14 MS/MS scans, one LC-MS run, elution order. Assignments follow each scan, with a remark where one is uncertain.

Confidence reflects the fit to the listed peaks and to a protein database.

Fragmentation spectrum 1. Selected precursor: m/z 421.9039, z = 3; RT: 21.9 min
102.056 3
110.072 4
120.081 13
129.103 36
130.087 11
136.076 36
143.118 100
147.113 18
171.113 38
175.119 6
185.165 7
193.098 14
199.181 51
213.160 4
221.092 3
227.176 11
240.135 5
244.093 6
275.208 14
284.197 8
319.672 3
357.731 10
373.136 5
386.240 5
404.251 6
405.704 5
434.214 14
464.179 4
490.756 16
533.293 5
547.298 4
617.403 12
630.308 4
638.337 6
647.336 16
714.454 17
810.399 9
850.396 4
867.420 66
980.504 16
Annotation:
| m/z | ion |
|---|---|
| 147.113 | y(1) |
| 275.208 | y(2) |
| 404.251 | y(3) |
| 533.293 | y(4) |
| 647.336 | y(5) |
| 810.399 | y(6) |
| 405.704 | y(6)++ |
| 867.420 | y(7) |
| 434.214 | y(7)++ |
| 980.504 | y(8) |
| 490.756 | y(8)++ |
| 547.298 | y(9)++ |
| 171.113 | b(2) |
| 284.197 | b(3) |
| 129.103 | y(1)-H2O |
| 130.087 | y(1)-NH3 |
| 386.240 | y(3)-H2O |
| 630.308 | y(5)-NH3 |
| 850.396 | y(7)-NH3 |
| 143.118 | a(2) |
| 185.165 | internal VL-CO |
| 193.098 | internal GY-CO |
| 199.181 | internal LL-CO |
| 213.160 | internal VL |
| 221.092 | internal GY |
| 227.176 | internal LL |
| 244.093 | internal NE |
| 373.136 | internal NEE |
| 464.179 | internal GYNE |
| 102.056 | imm(E) |
| 136.076 | imm(Y) |
Putative peptide: AVLLGYNEEKK - 0.99
Chemical formula: C57H94N14O18
Monoisotopic mass: 1262.6871 Da
Mass error: +2.2 ppm
Termini: one end was not made by the enzyme

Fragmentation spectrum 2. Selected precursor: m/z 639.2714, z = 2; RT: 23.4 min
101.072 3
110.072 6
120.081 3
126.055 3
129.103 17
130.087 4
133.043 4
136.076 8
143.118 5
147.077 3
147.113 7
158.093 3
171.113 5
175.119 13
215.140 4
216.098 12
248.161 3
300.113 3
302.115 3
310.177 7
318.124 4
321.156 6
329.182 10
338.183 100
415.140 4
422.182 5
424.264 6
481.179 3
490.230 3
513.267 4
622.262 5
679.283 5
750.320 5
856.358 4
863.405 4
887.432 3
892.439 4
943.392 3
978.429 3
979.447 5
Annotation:
| m/z | ion |
|---|---|
| 175.119 | y(1) |
| 422.182 | y(3) |
| 622.262 | y(5) |
| 679.283 | y(6) |
| 750.320 | y(7) |
| 863.405 | y(8) |
| 978.429 | y(9) |
| 300.113 | b(2) |
| 415.140 | b(3) |
| 856.358 | b(8) |
| 943.392 | b(9) |
| 158.093 | y(1)-NH3 |
| 318.124 | y(2)-NH3 |
| 133.043 | imm(C(cam)) |
Putative peptide: C(pyrocam)RDLAGAESC(cam)R - 0.75; alternatively other - 0.25

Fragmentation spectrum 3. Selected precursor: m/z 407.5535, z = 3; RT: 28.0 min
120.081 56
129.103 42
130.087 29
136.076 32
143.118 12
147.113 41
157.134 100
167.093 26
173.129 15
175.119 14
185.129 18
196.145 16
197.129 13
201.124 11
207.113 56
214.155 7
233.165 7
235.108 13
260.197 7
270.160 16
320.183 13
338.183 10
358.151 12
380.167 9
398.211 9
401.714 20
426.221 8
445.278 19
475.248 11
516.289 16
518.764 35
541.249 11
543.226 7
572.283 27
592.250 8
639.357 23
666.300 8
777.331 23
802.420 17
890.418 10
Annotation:
| m/z | ion |
|---|---|
| 147.113 | y(1) |
| 260.197 | y(2) |
| 445.278 | y(4) |
| 639.357 | y(5) |
| 320.183 | y(5)++ |
| 802.420 | y(6) |
| 401.714 | y(6)++ |
| 475.248 | y(7)++ |
| 518.764 | y(8)++ |
| 185.129 | b(2) |
| 129.103 | y(1)-H2O |
| 130.087 | y(1)-NH3 |
| 157.134 | a(2) |
| 173.129 | internal LS-CO |
| 201.124 | internal LS |
| 207.113 | internal SF-CO |
| 235.108 | internal SF |
| 358.151 | internal YH(cam) |
| 380.167 | internal H(cam)GQ |
| 592.250 | internal SFYH(cam) |
| 120.081 | imm(F) |
| 136.076 | imm(Y) |
Putative peptide: ALSFYH(cam)GQIK - 0.75; alternatively other - 0.25

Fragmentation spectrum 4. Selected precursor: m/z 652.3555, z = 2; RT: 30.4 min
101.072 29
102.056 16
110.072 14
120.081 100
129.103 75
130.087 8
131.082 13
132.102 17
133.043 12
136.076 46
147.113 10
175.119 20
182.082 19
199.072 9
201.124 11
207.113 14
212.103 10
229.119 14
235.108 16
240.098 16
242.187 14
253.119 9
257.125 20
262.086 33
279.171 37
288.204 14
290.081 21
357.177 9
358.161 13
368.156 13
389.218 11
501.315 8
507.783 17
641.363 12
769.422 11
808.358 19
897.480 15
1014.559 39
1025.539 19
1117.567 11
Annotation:
| m/z | ion |
|---|---|
| 132.102 | y(1) |
| 279.171 | y(2) |
| 242.187 | b(2) |
| 641.363 | b(6) |
| 769.422 | b(7) |
| 897.480 | b(8) |
| 1025.539 | b(9) |
| 389.218 | y(3)-H2O |
| 101.072 | imm(Q) |
| 102.056 | imm(E) |
| 120.081 | imm(F) |
Putative peptide: LKEAAQQQQFI - 0.99
Chemical formula: C58H94N16O18
Monoisotopic mass: 1302.6932 Da
Mass error: +2.5 ppm
Termini: one end was not made by the enzyme

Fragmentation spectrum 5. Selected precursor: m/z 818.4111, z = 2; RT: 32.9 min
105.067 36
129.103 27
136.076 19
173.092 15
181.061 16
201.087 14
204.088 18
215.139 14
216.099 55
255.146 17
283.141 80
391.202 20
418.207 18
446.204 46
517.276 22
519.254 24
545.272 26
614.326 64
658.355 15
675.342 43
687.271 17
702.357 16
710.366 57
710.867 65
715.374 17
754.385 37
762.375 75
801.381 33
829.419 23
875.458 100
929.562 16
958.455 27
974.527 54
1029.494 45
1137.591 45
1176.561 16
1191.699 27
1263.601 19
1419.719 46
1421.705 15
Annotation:
| m/z | ion |
|---|---|
| 519.254 | y(5) |
| 675.342 | y(7) |
| 762.375 | y(8) |
| 875.458 | y(9) |
| 974.527 | y(10) |
| 1137.591 | y(11) |
| 1419.719 | y(14) |
| 710.366 | y(14)++ |
| 216.099 | b(2) |
| 129.103 | y(1)-H2O |
| 283.141 | internal QPG |
| 446.204 | internal PGQY |
| 545.272 | internal PGQYV |
| 658.355 | internal PGQYVL |
| 136.076 | imm(Y) |
| 710.867 | y(14)++ isotope |
Putative peptide: SQPGQYVLSGVNNGSK as its M+1 isotope - 0.90
Chemical formula: C69H111N21O25
Monoisotopic mass: 1633.8060 Da

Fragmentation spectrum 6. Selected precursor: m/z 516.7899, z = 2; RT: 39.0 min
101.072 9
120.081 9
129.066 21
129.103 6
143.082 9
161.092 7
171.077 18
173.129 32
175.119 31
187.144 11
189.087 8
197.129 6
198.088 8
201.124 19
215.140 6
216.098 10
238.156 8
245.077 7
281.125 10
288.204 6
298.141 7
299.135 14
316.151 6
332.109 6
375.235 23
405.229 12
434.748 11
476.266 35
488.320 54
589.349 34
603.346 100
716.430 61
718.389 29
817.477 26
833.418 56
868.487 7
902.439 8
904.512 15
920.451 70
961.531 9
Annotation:
| m/z | ion |
|---|---|
| 288.204 | y(2) |
| 375.235 | y(3) |
| 488.320 | y(4) |
| 603.346 | y(5) |
| 716.430 | y(6) |
| 817.477 | y(7) |
| 904.512 | y(8) |
| 961.531 | y(9) |
| 129.066 | b(2) |
| 216.098 | b(3) |
| 198.088 | b(3)-H2O |
| 299.135 | b(4)-H2O |
| 101.072 | a(2) |
| 161.092 | internal ST-CO |
| 171.077 | internal ST-H2O |
| 173.129 | internal LS-CO |
| 187.144 | internal TL-CO |
| 189.087 | internal ST |
| 197.129 | internal TL-H2O |
| 201.124 | internal LS |
| 215.140 | internal TL |
| 298.141 | internal DLS-H2O |
| 316.151 | internal DLS |
Putative peptide: AGSTLDLSVR(me) - 0.35; alternatively other - 0.65

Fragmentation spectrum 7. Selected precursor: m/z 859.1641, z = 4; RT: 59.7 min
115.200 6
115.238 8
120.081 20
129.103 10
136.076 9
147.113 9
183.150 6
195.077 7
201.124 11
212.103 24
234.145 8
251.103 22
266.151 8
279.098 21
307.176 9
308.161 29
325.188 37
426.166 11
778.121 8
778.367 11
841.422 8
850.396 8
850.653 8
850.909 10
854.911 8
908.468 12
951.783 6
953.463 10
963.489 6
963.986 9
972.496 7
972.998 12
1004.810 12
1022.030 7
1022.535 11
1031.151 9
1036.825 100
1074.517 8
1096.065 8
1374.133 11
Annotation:
| m/z | ion |
|---|---|
| 147.113 | y(1) |
| 234.145 | y(2) |
| 953.463 | y(17)++ |
| 951.783 | y(25)+++ |
| 1036.825 | y(28)+++ |
| 1074.517 | y(29)+++ |
| 212.103 | b(2) |
| 325.188 | b(3) |
| 129.103 | y(1)-H2O |
| 195.077 | b(2)-NH3 |
| 307.176 | b(3)-H2O |
| 308.161 | b(3)-NH3 |
| 120.081 | imm(F) |
Putative peptide: NPLPSAGTLRQ(deam)EMMPETLPDRSEVASFDQSK as its M+1 isotope - 0.35; alternatively NPLPSAGTLRQEMMPETLPDRSEVASFDQSK as its M+2 isotope - 0.25; alternatively other - 0.40
Deamidation and a 13C precursor both add about 1 Da.

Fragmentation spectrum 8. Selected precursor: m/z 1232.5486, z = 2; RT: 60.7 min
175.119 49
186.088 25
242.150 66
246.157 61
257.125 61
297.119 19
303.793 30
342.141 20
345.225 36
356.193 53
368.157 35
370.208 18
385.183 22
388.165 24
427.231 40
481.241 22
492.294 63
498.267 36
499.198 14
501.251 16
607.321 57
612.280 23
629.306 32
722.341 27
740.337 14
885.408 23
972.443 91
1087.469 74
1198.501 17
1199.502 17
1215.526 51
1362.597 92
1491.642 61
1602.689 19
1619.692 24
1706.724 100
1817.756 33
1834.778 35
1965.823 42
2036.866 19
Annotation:
| m/z | ion |
|---|---|
| 175.119 | y(1) |
| 246.157 | y(2) |
| 345.225 | y(3) |
| 492.294 | y(4) |
| 607.321 | y(5) |
| 722.341 | y(6) |
| 885.408 | y(7) |
| 1087.469 | y(9) |
| 1215.526 | y(10) |
| 1362.597 | y(11) |
| 1619.692 | y(13) |
| 1706.724 | y(14) |
| 1834.778 | y(15) |
| 1965.823 | y(16) |
| 2036.866 | y(17) |
| 242.150 | b(2) |
| 356.193 | b(3) |
| 427.231 | b(4) |
| 498.267 | b(5) |
| 629.306 | b(6) |
| 972.443 | b(9) |
| 1491.642 | b(13) |
| 1198.501 | y(10)-NH3 |
| 1602.689 | y(13)-NH3 |
| 1817.756 | y(15)-NH3 |
| 481.241 | b(5)-NH3 |
| 612.280 | b(6)-NH3 |
| 740.337 | b(7)-NH3 |
| 186.088 | internal NA |
| 257.125 | internal NAA |
| 385.183 | internal QNAA |
| 388.165 | internal NAAM |
| 1199.502 | y(10)-NH3 isotope |
Putative peptide: LQNAAMQSQEFQDSYDDFVAR as its M+1 isotope - 0.99
Chemical formula: C105H155N29O38S
Monoisotopic mass: 2462.0809 Da

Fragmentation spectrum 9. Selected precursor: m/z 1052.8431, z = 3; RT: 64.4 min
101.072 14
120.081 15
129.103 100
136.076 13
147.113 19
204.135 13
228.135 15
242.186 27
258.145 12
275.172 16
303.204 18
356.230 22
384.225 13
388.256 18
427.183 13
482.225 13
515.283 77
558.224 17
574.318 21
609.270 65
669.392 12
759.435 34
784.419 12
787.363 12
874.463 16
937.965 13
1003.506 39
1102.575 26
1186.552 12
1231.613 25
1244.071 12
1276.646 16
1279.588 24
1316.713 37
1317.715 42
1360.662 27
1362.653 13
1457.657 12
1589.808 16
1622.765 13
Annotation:
| m/z | ion |
|---|---|
| 147.113 | y(1) |
| 275.172 | y(2) |
| 388.256 | y(3) |
| 574.318 | y(5) |
| 759.435 | y(7) |
| 874.463 | y(8) |
| 1003.506 | y(9) |
| 1102.575 | y(10) |
| 1231.613 | y(11) |
| 1360.662 | y(12) |
| 1622.765 | y(14) |
| 1186.552 | y(20)++ |
| 1244.071 | y(21)++ |
| 1279.588 | y(22)++ |
| 1457.657 | y(25)++ |
| 242.186 | b(2) |
| 356.230 | b(3) |
| 669.392 | b(6) |
| 784.419 | b(7) |
| 1276.646 | b(11) |
| 129.103 | y(1)-H2O |
| 258.145 | y(2)-NH3 |
| 228.135 | internal NL |
| 101.072 | imm(Q) |
| 120.081 | imm(F) |
| 136.076 | imm(Y) |
Putative peptide: LKNLEADYDTLQEN(deam)FEEVEDGKADIQK as its M+1 isotope - 0.80; alternatively LKNLEADYDTLQ(deam)ENFEEVEDGKADIQK as its M+1 isotope - 0.05

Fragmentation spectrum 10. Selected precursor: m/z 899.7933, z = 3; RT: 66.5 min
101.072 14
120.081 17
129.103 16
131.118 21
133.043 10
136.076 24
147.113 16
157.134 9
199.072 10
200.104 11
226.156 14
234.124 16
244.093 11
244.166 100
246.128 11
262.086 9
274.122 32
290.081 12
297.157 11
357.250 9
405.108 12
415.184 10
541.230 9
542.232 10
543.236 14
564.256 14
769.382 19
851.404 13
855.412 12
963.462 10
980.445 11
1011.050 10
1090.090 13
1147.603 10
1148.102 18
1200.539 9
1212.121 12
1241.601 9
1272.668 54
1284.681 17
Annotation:
| m/z | ion |
|---|---|
| 147.113 | y(1) |
| 244.166 | y(2) |
| 357.250 | y(3) |
| 1011.050 | y(18)++ |
| 1090.090 | y(20)++ |
| 1147.603 | y(21)++ |
| 1212.121 | y(22)++ |
| 274.122 | b(2) |
| 129.103 | y(1)-H2O |
| 226.156 | y(2)-H2O |
| 246.128 | a(2) |
| 405.108 | internal C(cam)ED |
| 101.072 | imm(Q) |
| 133.043 | imm(C(cam)) |
| 1148.102 | y(21)++ isotope |
Putative peptide: IC(cam)EDSADQLDSDALNRPLNVLIPK as its M+1 isotope - 0.90
Chemical formula: C114H190N32O41S
Monoisotopic mass: 2695.3487 Da

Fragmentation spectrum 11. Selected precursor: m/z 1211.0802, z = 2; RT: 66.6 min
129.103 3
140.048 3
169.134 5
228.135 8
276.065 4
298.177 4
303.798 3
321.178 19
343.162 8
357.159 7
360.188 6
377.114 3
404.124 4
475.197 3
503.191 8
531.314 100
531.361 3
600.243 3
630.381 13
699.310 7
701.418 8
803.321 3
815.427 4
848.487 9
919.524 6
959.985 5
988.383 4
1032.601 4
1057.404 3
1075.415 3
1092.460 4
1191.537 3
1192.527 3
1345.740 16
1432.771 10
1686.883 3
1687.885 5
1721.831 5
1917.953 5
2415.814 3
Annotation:
| m/z | ion |
|---|---|
| 321.178 | y(3) |
| 531.314 | y(5) |
| 630.381 | y(6) |
| 701.418 | y(7) |
| 848.487 | y(8) |
| 919.524 | y(9) |
| 1032.601 | y(10) |
| 1345.740 | y(13) |
| 1432.771 | y(14) |
| 1721.831 | y(16) |
| 1917.953 | y(18) |
| 228.135 | b(2) |
| 343.162 | b(3) |
| 503.191 | b(4) |
| 600.243 | b(5) |
| 699.310 | b(6) |
| 988.383 | b(8) |
| 1075.415 | b(9) |
| 129.103 | y(1)-H2O |
| 1057.404 | b(9)-H2O |
| 475.197 | a(4) |
| 276.065 | internal DC(cam) |
| 298.177 | internal PIS |
| 357.159 | internal C(cam)PV |
| 377.114 | internal C(cam)ES |
| 404.124 | internal QDC(cam) |
Putative peptide: VQDC(cam)PVC(cam)ESPTDLAFAVPISSK as its M+1 isotope - 0.99
Chemical formula: C104H166N26O36S2
Monoisotopic mass: 2419.1399 Da

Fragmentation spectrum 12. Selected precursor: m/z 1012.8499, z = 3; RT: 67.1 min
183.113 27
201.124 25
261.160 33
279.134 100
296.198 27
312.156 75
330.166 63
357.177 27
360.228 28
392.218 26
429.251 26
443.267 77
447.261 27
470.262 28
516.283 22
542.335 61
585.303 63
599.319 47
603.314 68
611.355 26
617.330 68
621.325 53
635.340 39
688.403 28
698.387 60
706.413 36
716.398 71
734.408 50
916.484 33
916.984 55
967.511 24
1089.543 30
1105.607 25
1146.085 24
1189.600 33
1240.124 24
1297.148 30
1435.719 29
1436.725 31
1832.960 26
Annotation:
| m/z | ion |
|---|---|
| 716.398 | y(6) |
| 201.124 | b(2) |
| 330.166 | b(3) |
| 183.113 | b(2)-H2O |
| 312.156 | b(3)-H2O |
Putative peptide: ISEINTSLEETPSLVNESPYDNGWIVK as its M+2 isotope - 0.50; alternatively other - 0.50

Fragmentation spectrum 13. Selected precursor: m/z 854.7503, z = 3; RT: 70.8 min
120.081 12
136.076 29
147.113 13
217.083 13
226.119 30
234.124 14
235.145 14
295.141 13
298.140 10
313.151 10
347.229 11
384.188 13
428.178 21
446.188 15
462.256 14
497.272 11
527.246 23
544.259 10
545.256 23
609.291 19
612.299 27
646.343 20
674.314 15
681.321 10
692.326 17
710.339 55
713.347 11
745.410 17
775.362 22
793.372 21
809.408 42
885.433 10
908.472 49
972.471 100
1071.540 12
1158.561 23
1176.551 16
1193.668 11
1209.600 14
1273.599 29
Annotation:
| m/z | ion |
|---|---|
| 147.113 | y(1) |
| 217.083 | b(2) |
| 446.188 | b(5) |
| 545.256 | b(6) |
| 692.326 | b(7) |
| 793.372 | b(8) |
| 1176.551 | b(12) |
| 428.178 | b(5)-H2O |
| 527.246 | b(6)-H2O |
| 674.314 | b(7)-H2O |
| 775.362 | b(8)-H2O |
| 295.141 | internal PQS-H2O |
| 313.151 | internal PQS |
| 384.188 | internal PQSA |
| 497.272 | internal PQSAI |
| 612.299 | internal PQSAID |
| 120.081 | imm(F) |
| 136.076 | imm(Y) |
Putative peptide: TDGTAVFTPQSAIDSVYVTMDDVK as its M+2 isotope - 0.90
Chemical formula: C111H174N26O41S
Monoisotopic mass: 2559.2051 Da

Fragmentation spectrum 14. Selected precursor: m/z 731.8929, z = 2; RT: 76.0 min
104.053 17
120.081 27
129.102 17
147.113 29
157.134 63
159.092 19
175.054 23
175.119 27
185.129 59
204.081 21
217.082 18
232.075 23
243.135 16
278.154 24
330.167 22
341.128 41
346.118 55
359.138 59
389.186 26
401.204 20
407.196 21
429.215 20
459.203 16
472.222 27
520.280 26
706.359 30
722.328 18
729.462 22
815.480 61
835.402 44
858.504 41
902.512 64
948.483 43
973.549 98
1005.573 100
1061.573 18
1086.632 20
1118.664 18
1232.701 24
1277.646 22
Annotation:
| m/z | ion |
|---|---|
| 147.113 | y(1) |
| 278.154 | y(2) |
| 407.196 | y(3) |
| 520.280 | y(4) |
| 706.359 | y(5) |
| 835.402 | y(6) |
| 948.483 | y(7) |
| 1061.573 | y(8) |
| 1277.646 | y(10) |
| 185.129 | b(2) |
| 401.204 | b(4) |
| 129.102 | y(1)-H2O |
| 389.186 | y(3)-H2O |
| 157.134 | a(2) |
| 330.167 | internal TDL |
| 429.215 | internal LEW |
| 104.053 | imm(M) |
| 159.092 | imm(W) |
Putative peptide: LATDLLEWIEMK as its M+1 isotope - 0.99
Chemical formula: C67H108N14O20S
Monoisotopic mass: 1460.7585 Da

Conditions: The sample originates from Actinia fragacea. Proteins were digested with trypsin. Measured on Q Exactive HF (HCD).